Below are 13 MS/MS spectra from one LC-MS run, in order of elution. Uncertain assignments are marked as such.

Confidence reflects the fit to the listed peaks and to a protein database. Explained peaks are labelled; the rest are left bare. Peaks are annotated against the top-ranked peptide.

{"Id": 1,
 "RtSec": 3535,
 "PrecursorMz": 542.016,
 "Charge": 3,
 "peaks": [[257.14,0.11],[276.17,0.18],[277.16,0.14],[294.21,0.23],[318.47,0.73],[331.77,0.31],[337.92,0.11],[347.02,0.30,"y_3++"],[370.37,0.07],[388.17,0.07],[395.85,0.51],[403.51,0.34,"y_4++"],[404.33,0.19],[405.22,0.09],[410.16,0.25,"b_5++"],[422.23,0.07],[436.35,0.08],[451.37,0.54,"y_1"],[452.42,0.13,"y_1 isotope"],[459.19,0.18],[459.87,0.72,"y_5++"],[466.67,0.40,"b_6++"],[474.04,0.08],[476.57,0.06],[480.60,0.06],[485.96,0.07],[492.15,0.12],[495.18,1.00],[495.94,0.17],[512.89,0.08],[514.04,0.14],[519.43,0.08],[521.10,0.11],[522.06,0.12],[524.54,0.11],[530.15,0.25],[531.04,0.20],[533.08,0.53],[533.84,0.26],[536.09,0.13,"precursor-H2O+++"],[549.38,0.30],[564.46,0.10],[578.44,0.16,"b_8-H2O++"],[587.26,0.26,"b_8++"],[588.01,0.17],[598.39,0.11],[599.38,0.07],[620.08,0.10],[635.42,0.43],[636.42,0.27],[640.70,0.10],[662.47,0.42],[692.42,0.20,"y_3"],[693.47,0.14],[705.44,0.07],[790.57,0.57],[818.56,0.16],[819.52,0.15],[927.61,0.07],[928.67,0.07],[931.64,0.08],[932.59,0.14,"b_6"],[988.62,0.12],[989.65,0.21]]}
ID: [+304.2071]-SSNILILQK[+304.2071]
Certainty: 0.45
Lower-ranked matches: [+304.2071]-LSSLIIGPSK[+304.2071] as its M+1 isotope 0.20; none of these 0.35
Different peptides fit this precursor.

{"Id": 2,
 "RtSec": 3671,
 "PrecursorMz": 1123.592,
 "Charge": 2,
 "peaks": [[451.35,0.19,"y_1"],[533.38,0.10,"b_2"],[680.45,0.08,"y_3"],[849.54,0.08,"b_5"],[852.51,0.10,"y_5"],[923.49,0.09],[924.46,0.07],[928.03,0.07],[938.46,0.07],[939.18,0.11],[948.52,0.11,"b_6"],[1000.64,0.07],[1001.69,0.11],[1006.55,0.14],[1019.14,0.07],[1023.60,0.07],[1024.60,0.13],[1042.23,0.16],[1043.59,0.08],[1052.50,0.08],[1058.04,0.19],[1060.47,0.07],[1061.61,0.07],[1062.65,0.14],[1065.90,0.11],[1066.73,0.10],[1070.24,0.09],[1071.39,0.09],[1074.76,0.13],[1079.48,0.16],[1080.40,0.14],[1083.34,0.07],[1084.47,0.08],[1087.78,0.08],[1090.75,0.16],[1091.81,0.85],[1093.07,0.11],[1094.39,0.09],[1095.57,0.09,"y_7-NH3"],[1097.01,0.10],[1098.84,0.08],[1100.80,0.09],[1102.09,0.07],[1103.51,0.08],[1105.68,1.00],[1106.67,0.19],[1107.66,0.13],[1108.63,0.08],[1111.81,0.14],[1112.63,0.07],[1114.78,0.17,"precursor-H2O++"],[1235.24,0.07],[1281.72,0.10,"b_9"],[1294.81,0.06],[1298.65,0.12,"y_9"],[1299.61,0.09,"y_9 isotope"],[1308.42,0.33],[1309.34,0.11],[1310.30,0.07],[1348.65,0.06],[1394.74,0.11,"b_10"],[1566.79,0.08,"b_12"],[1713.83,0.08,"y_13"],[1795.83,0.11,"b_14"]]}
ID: [+304.2071]-LDSTQVGEFLGDNDK[+304.2071]
Certainty: 0.90
Chemical formula: C85[13C]14H158N20[15N]4O34
Share of listed intensity explained: 19%
Bond coverage: 7 of 14

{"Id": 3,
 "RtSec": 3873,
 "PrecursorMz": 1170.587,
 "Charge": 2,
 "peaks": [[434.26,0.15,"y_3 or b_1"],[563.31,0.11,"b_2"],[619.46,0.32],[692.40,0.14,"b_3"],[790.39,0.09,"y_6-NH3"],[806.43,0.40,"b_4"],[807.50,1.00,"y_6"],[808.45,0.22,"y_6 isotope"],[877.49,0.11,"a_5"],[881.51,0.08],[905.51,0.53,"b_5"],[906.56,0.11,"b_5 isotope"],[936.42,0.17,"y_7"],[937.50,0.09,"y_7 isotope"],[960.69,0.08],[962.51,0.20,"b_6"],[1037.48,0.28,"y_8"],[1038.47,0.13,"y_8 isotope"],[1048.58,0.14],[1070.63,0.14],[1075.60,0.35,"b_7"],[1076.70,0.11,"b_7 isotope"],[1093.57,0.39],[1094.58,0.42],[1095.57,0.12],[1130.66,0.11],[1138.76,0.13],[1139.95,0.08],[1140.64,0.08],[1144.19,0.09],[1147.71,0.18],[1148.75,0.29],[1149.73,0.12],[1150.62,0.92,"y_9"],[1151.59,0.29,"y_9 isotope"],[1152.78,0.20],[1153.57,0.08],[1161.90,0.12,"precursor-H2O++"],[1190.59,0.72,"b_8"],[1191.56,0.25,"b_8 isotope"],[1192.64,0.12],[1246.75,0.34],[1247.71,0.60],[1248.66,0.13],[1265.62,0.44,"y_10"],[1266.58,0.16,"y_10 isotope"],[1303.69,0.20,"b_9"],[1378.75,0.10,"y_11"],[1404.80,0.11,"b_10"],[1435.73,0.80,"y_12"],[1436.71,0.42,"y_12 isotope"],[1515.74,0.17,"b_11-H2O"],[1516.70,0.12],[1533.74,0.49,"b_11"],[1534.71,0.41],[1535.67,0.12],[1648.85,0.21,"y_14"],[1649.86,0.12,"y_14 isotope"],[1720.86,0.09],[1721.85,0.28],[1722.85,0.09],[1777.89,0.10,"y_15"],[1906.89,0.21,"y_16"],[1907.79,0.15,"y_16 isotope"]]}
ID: [+304.2071]-EEENVGIDITEPLYMQR
Certainty: 0.99
Chemical formula: C95[13C]7H163N23[15N]2O35S
Share of listed intensity explained: 65%
Bond coverage: 11 of 16

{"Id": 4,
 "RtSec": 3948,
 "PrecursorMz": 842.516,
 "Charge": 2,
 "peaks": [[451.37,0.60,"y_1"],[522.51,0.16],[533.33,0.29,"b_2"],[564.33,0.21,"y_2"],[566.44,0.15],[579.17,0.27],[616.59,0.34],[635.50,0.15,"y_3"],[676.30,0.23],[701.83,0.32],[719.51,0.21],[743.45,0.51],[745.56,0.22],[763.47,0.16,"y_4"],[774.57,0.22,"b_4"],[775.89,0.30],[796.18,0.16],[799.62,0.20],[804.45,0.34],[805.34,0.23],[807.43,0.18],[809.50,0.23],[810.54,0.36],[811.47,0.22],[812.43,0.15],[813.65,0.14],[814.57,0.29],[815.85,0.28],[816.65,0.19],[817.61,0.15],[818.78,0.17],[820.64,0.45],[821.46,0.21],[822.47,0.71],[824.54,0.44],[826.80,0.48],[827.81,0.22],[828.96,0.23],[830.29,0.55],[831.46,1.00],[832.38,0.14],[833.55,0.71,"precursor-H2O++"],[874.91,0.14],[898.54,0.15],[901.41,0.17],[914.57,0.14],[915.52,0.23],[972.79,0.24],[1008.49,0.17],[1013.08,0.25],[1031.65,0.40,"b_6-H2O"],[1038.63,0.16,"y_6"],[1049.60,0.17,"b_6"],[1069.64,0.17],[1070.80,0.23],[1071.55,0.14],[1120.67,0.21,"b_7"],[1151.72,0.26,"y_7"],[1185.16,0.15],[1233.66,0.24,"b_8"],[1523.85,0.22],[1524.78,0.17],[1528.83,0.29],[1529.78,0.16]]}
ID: [+304.2071]-LDLQFQAIK[+304.2071]
Certainty: 0.99
Chemical formula: C66[13C]14H132N14[15N]4O20
Share of listed intensity explained: 22%
Bond coverage: 7 of 8

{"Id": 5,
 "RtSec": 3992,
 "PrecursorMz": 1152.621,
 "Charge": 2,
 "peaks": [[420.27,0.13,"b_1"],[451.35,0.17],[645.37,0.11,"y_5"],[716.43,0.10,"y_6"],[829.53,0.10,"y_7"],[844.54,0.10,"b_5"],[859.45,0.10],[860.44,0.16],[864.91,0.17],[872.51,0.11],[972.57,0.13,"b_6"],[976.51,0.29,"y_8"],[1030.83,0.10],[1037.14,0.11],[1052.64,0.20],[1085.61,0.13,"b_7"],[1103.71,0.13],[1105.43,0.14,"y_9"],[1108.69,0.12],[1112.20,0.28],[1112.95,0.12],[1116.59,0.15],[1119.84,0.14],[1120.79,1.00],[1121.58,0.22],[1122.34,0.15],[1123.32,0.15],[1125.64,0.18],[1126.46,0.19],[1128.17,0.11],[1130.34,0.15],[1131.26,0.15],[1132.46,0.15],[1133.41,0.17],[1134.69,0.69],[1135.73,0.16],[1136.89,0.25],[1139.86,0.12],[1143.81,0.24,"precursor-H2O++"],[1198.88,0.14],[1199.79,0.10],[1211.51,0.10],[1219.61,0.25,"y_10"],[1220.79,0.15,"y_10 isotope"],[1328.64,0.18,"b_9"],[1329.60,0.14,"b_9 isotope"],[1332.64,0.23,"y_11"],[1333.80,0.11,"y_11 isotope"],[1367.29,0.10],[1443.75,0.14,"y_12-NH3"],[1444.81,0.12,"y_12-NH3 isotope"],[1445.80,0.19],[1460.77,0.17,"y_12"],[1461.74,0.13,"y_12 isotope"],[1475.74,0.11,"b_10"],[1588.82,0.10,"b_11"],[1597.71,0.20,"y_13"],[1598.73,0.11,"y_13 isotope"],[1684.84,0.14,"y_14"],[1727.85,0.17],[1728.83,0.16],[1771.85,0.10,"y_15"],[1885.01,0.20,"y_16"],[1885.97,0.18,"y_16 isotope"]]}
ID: [+304.2071]-DLSSHQLNEFLAQTLQR
Certainty: 0.90
Chemical formula: C94[13C]7H163N27[15N]2O32
Share of listed intensity explained: 38%
Bond coverage: 12 of 16

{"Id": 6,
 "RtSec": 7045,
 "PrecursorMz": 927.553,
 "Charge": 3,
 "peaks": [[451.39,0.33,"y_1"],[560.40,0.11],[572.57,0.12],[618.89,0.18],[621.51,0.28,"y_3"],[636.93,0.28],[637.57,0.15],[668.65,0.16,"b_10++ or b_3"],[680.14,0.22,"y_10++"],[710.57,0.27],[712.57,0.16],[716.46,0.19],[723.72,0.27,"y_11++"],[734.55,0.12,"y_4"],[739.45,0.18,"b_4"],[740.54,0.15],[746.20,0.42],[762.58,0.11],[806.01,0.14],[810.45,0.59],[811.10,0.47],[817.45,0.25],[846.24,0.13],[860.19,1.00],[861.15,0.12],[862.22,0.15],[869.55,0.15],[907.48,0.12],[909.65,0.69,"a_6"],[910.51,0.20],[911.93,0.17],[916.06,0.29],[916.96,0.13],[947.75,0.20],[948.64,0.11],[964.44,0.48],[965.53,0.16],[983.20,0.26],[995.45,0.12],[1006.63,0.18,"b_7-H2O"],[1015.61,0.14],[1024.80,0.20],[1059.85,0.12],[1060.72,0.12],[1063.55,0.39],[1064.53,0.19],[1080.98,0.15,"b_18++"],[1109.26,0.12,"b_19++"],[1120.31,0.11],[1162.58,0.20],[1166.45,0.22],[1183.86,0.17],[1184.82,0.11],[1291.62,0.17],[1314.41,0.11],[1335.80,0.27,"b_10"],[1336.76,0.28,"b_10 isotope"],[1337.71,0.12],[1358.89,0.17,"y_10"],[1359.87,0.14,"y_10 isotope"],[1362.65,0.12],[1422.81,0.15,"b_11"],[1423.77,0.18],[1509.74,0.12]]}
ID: [+304.2071]-YTVAPTSLVVSPGQQTLLGLK[+304.2071]
Certainty: 0.90
Chemical formula: C115[13C]14H216N26[15N]4O36
Share of listed intensity explained: 27%
Bond coverage: 7 of 20

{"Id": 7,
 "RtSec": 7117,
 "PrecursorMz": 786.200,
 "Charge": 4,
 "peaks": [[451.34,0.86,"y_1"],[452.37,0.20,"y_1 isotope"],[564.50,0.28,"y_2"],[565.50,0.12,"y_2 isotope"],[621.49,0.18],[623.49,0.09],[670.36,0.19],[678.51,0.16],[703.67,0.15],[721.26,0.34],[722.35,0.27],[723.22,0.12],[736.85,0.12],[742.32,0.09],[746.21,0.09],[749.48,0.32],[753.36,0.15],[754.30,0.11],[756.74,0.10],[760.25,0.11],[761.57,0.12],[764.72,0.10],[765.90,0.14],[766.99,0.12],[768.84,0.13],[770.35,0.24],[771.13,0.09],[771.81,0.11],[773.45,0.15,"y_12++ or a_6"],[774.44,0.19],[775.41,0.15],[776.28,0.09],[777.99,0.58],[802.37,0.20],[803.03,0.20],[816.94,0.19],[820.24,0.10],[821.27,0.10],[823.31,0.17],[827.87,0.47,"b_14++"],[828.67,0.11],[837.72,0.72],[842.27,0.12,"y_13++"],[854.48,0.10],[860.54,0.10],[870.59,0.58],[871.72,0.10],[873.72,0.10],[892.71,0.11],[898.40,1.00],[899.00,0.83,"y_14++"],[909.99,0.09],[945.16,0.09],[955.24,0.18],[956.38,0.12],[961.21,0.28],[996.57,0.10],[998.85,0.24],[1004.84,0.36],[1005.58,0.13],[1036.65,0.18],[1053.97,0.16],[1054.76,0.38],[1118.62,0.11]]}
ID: [+304.2071]-LVAVGGFSPNVNHGELLNAAIEALK[+304.2071]
Certainty: 0.75
Lower-ranked matches: none of these 0.25

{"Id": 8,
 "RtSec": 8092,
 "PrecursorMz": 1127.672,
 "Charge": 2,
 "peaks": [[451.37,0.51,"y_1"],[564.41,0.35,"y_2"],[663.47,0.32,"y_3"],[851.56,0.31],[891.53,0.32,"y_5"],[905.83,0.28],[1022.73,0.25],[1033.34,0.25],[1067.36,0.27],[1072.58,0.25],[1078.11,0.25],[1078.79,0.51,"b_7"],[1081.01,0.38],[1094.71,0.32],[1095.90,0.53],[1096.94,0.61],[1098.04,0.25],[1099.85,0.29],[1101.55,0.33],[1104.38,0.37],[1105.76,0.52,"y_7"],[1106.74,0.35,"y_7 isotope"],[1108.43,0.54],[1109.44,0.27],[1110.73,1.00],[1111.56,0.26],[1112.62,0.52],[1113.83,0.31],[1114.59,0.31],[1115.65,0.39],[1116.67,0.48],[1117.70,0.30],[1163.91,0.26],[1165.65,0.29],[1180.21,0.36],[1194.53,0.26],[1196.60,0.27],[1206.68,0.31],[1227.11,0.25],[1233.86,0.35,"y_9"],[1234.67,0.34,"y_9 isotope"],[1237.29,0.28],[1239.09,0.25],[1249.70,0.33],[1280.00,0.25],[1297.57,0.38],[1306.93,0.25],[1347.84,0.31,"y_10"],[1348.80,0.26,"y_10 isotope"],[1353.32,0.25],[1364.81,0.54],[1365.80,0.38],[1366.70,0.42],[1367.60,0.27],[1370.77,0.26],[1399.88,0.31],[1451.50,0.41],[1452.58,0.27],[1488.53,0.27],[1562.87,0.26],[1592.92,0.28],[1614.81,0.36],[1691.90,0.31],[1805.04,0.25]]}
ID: [+304.2071]-IFQTLNGAVDEVVLK[+304.2071]
Certainty: 0.90
Chemical formula: C91[13C]14H174N20[15N]4O29
Share of listed intensity explained: 19%
Bond coverage: 8 of 14

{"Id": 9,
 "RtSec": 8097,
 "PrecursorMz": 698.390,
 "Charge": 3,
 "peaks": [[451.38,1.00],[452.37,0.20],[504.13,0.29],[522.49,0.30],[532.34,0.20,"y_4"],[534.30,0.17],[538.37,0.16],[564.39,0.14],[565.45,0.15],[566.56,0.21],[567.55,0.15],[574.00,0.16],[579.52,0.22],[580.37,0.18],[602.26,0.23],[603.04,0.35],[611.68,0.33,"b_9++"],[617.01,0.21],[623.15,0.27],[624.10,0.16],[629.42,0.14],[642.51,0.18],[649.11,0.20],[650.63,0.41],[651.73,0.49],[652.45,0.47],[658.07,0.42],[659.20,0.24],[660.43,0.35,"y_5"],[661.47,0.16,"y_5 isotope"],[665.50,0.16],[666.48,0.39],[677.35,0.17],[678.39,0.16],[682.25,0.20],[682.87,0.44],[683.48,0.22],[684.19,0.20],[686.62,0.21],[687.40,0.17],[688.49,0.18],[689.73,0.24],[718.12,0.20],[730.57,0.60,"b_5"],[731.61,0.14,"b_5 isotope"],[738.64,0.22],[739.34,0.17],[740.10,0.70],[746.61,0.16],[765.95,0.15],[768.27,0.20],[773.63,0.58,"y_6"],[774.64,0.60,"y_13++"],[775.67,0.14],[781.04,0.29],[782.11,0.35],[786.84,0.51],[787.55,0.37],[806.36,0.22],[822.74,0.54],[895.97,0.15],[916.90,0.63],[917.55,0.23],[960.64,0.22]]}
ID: [+304.2071]-VAALAFEQSVLQDLER
Certainty: 0.90
Chemical formula: C87[13C]7H154N22[15N]2O29
Share of listed intensity explained: 16%
Bond coverage: 6 of 15

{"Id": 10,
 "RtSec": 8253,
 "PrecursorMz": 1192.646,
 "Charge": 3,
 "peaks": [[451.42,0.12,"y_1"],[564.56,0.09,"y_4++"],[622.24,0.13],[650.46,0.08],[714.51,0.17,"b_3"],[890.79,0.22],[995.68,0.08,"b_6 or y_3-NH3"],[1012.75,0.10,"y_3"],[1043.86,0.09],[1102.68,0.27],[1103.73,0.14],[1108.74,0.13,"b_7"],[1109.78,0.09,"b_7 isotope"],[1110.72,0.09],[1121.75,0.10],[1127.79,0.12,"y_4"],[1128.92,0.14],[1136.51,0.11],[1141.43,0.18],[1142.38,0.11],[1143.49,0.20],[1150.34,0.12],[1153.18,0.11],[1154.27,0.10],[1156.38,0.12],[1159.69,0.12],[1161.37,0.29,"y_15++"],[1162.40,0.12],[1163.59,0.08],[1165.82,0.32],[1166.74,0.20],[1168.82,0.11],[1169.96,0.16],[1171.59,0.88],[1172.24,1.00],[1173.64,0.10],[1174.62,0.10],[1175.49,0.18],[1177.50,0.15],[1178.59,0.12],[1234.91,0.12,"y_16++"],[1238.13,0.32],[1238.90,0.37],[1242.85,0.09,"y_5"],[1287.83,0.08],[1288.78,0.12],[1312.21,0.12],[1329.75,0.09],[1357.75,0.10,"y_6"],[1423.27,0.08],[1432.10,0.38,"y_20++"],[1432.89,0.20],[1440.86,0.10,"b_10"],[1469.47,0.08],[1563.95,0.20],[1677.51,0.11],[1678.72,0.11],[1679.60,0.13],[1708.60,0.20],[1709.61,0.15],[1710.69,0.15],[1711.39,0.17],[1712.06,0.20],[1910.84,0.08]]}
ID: [+304.2071]-M[+15.9949]YVPALIFGQLLTSSNYDDDEK[+304.2071]K[+304.2071]
Certainty: 0.90
Chemical formula: C143[13C]21H258N30[15N]6O49S
Share of listed intensity explained: 18%
Bond coverage: 9 of 22

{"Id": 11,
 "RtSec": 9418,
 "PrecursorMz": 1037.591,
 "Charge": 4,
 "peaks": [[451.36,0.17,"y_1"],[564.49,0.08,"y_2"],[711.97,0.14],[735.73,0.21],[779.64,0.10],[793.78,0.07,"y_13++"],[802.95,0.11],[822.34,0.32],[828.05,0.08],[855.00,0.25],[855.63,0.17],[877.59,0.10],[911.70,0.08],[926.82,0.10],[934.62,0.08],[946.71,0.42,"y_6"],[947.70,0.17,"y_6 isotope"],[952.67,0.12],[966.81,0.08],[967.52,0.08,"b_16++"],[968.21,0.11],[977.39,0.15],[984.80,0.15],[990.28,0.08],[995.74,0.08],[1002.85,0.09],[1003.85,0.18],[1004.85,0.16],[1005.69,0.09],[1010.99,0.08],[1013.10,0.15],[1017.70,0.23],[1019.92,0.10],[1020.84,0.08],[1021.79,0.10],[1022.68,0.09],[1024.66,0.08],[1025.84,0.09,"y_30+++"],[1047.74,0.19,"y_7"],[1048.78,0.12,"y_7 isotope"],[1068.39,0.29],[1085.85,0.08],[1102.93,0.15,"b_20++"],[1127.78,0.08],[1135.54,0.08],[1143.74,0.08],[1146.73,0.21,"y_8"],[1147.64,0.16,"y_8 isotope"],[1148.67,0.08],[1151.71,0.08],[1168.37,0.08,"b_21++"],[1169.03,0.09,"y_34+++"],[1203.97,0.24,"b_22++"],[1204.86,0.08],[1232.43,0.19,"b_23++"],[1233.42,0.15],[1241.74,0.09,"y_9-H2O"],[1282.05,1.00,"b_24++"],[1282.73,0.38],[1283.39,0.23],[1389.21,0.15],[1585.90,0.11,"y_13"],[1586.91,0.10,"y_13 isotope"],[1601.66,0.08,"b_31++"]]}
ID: [+304.2071]-LLLADENGHVGGLNLLAAGAMAGVPAASLVTPADVIK[+304.2071]
Certainty: 0.90
Chemical formula: C173[13C]14H314N44[15N]4O54S
Share of listed intensity explained: 41%
Bond coverage: 13 of 36

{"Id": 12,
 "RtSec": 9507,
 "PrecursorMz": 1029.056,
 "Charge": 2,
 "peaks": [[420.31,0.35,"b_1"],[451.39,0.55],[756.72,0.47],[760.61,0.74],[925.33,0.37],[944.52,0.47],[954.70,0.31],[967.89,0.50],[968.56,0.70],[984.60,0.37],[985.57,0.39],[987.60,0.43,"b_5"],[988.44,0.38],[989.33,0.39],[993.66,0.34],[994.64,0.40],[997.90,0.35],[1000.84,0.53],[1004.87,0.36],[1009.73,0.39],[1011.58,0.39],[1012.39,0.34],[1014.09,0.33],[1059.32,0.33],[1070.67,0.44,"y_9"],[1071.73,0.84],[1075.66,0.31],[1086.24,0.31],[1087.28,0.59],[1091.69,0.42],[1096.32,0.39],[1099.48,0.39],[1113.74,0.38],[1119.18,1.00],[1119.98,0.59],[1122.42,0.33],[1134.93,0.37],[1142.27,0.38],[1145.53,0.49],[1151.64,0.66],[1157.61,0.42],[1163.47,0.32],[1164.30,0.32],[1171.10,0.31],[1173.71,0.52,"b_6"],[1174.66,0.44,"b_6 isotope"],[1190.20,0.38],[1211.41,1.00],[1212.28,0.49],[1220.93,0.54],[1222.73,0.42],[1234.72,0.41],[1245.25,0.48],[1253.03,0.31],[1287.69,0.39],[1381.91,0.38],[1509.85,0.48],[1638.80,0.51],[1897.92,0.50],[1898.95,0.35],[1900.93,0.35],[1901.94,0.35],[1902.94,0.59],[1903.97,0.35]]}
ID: [+304.2071]-DEQFYWIIEALGIR
Certainty: 0.50
Lower-ranked matches: none of these 0.50

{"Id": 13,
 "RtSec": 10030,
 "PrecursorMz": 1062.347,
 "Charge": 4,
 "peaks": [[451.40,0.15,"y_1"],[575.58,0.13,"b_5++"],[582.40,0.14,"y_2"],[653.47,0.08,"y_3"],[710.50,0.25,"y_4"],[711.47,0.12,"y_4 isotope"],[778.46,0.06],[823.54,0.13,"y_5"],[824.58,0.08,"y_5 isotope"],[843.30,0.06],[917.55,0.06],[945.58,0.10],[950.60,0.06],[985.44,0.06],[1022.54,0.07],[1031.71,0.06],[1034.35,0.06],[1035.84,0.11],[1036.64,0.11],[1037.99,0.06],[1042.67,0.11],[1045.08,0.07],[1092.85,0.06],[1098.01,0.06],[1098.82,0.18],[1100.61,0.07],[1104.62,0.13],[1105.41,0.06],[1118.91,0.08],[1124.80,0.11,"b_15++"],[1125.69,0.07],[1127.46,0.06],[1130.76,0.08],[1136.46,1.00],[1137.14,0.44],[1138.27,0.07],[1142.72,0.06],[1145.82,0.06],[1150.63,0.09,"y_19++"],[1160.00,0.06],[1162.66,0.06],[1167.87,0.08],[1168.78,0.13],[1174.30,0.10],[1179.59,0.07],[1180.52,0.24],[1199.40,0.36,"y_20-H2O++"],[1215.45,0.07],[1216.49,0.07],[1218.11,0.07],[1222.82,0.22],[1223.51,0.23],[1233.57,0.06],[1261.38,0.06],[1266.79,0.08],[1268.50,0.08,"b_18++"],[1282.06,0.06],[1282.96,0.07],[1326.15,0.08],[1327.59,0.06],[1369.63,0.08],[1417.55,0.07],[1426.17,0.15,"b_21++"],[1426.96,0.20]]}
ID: [+304.2071]-AILK[+304.2071]DPPVILYDEATSSLDSITEETILGAMK[+304.2071]
Certainty: 0.99
Chemical formula: C172[13C]21H320N36[15N]6O60S
Share of listed intensity explained: 25%
Bond coverage: 10 of 30

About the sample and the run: The specimen is from Homo sapiens. Sample conditions: strain: HEK293T; material: cultured cells; extract: AHA-labelled newly synthesized proteins, streptavidin enrichment. enzyme=trypsin. Spectra were recorded on Orbitrap Fusion Lumos using CID fragmentation. Low-resolution MS/MS; allow 0.5 m/z on fragment masses.